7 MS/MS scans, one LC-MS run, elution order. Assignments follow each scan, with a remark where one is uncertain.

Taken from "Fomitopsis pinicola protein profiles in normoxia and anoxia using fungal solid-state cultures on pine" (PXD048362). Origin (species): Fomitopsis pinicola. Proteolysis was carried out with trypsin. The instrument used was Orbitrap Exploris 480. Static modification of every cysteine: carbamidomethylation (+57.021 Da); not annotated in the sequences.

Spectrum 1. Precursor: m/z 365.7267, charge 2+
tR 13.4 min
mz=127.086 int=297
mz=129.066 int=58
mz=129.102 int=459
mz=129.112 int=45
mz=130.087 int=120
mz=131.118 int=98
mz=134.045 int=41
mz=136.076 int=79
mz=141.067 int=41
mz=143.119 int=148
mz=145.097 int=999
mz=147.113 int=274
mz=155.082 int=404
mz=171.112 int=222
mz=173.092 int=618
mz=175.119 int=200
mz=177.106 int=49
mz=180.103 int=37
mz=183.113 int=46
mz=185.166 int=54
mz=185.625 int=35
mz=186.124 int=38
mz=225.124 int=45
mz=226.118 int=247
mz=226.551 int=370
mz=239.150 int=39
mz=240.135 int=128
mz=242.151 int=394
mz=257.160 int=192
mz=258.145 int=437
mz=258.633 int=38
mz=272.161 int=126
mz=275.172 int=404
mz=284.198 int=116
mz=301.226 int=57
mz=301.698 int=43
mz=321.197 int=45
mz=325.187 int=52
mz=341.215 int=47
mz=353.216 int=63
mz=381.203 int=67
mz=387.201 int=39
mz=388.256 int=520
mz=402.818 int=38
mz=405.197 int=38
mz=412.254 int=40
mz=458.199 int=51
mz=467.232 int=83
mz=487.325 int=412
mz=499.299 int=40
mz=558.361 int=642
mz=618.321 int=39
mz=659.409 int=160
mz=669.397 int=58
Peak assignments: 147.113 [y1 +K], 275.172 [y2 +Q], 388.256 [y3 +L], 487.325 [y4 +V], 558.361 [y5 +A], 659.409 [y6 +T], 173.092 [b2 +AT], 129.102 [y1-H2O], 130.087 [y1-NH3], 257.160 [y2-H2O], 258.145 [y2-NH3], 155.082 [b2-H2O], 226.118 [b3-H2O], 325.187 [b4-H2O], 145.097 [a2], 143.119 [internal AV-CO], 171.112 [internal AV], 242.151 [internal LQ], 272.161 [internal TAV], 284.198 [internal AVL], 412.254 [internal AVLQ]
Likeliest peptide: ATAVLQK (confident)
Mods: none
Bonds covered: 6 of 6

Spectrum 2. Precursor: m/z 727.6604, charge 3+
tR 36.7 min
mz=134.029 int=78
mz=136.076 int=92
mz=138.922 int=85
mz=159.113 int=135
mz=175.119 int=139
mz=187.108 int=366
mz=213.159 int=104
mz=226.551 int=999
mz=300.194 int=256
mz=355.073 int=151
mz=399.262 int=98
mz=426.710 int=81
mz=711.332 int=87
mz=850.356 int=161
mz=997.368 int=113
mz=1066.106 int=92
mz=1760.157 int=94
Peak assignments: 175.119 [y1 +R], 850.356 [y8], 997.368 [y9 +M(+15.99)], 187.108 [b2 +SV], 300.194 [b3 +L], 399.262 [b4 +V], 159.113 [a2], 213.159 [internal VL]
Likeliest peptide: SVLVVGSDAGNNAM(+15.99)GANGCTDR (probable)
Mods: oxidation on M14
Bonds covered: 6 of 21

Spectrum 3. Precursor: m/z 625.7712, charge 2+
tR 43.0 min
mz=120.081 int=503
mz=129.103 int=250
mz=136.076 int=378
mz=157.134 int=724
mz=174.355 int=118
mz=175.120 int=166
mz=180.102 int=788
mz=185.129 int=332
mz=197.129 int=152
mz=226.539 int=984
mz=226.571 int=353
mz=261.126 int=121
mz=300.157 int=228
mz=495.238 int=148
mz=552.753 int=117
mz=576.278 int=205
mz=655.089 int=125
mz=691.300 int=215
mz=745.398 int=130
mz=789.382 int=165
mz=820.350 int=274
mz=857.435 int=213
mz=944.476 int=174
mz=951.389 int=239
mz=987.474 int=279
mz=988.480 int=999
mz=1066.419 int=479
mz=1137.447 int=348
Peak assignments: 576.278 [y5], 691.300 [y6 +D], 820.350 [y7 +E], 951.389 [y8 +M], 1066.419 [y9 +D], 1137.447 [y10 +A], 185.129 [b2 +IA], 300.157 [b3 +D], 129.103 [y1-H2O], 157.134 [a2]
Likeliest peptide: IADMEDGGWEK (confident)
Mods: none
Bonds covered: 6 of 10

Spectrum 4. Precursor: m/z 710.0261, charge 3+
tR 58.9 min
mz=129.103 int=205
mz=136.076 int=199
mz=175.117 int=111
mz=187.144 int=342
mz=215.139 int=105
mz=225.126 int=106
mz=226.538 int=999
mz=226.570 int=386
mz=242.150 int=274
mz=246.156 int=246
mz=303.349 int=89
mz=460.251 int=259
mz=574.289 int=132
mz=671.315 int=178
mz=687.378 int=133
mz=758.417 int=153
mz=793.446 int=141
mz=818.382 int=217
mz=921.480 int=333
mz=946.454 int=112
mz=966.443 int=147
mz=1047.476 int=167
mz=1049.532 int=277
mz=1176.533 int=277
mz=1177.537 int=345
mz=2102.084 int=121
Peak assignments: 175.117 [y1 +R], 460.251 [y4 +PTS], 574.289 [y5 +N], 687.378 [y6 +L], 758.417 [y7 +A], 921.480 [y8 +Y], 1049.532 [y9 +Q], 966.443 [b9], 136.076 [imm(Y)]
Likeliest peptide: HLGVVGECNIQYALNPTSR (probable)
Mods: only the fixed ones
Bonds covered: 8 of 18

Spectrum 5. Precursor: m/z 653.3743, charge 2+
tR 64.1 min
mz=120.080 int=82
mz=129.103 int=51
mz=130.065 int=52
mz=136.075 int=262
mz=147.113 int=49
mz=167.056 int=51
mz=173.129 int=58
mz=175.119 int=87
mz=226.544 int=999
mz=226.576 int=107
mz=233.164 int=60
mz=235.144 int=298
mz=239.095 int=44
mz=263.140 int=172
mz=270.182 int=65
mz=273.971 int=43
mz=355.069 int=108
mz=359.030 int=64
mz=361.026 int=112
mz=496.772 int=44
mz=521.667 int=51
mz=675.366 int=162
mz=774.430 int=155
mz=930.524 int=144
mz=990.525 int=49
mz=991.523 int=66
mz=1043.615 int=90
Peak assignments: 147.113 [y1 +K], 675.366 [y7], 774.430 [y8 +V], 930.524 [y10 +GV], 1043.615 [y11 +I], 263.140 [b2 +YV], 129.103 [y1-H2O], 235.144 [a2], 270.182 [internal VIG], 136.075 [imm(Y)]
Likeliest peptide: YVIGVVGGSDLVK (probable)
Mods: none
Bonds covered: 5 of 12

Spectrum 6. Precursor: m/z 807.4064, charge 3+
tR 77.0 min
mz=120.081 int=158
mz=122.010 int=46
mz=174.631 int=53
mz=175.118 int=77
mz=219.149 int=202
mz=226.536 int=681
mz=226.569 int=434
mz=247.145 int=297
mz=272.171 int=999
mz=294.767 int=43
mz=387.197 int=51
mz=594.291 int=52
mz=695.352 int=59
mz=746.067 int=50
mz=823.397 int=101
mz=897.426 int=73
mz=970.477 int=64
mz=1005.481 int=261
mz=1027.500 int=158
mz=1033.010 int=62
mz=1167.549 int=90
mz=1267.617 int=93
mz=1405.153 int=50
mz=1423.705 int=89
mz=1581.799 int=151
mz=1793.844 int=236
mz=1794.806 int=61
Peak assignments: 175.118 [y1 +R], 594.291 [y5], 695.352 [y6 +T], 823.397 [y7 +Q], 970.477 [y8 +F], 1027.500 [y9 +G], 1167.549 [b11], 120.081 [imm(F)]
Likeliest peptide: EQM(+15.99)LHGVLGADLIGFQTANYAR (probable)
Mods: oxidation on M3
Bonds covered: 7 of 21

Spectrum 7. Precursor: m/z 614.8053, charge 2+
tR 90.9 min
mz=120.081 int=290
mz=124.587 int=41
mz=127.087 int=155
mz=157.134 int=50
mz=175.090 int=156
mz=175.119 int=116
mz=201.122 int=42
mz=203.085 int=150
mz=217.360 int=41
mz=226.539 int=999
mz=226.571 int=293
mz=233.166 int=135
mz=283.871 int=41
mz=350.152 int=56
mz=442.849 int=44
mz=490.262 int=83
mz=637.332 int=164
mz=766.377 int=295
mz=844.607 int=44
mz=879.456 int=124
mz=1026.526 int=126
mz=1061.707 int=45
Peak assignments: 175.119 [y1 +R], 490.262 [y4 +LSD], 637.332 [y5 +F], 766.377 [y6 +E], 879.456 [y7 +L], 1026.526 [y8 +F], 203.085 [b2 +AM], 350.152 [b3 +F], 175.090 [a2], 201.122 [internal LS], 120.081 [imm(F)]
Likeliest peptide: AMFLEFLSDR (likely) / AMFIEFLSDR (unlikely)
Mass alone cannot separate the I and L versions.